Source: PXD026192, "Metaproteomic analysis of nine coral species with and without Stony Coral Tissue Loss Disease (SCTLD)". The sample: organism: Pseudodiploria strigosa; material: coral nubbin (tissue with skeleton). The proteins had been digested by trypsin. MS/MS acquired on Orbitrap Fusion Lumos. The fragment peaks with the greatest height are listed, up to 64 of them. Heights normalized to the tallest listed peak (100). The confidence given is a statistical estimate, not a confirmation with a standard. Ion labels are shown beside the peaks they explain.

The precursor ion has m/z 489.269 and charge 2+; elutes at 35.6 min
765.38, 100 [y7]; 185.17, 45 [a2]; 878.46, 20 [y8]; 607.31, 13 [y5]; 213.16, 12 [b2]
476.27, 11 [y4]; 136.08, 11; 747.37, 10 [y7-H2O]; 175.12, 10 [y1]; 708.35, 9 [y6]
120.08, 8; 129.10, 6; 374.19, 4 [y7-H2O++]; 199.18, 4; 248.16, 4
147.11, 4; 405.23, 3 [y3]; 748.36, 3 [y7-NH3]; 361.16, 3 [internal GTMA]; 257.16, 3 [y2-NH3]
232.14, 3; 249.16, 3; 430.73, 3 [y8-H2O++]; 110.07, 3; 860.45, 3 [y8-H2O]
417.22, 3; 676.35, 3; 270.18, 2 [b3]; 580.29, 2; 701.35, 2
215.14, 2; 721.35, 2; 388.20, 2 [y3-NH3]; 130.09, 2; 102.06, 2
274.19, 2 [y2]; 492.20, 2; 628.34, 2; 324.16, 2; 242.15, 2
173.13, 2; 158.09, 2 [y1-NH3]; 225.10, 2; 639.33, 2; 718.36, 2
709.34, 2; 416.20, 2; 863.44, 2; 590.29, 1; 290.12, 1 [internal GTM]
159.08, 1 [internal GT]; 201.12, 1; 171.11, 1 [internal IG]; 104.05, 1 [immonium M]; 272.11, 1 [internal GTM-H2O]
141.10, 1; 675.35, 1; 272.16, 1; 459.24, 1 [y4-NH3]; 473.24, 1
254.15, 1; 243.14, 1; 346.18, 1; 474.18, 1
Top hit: VIGTMAMVR
ID confidence: near certain
Modified residues: none; Elemental formula: C41H76N12O11S2; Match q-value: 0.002; Neutral mass: 976.523 Da; Stretches of unproven order: none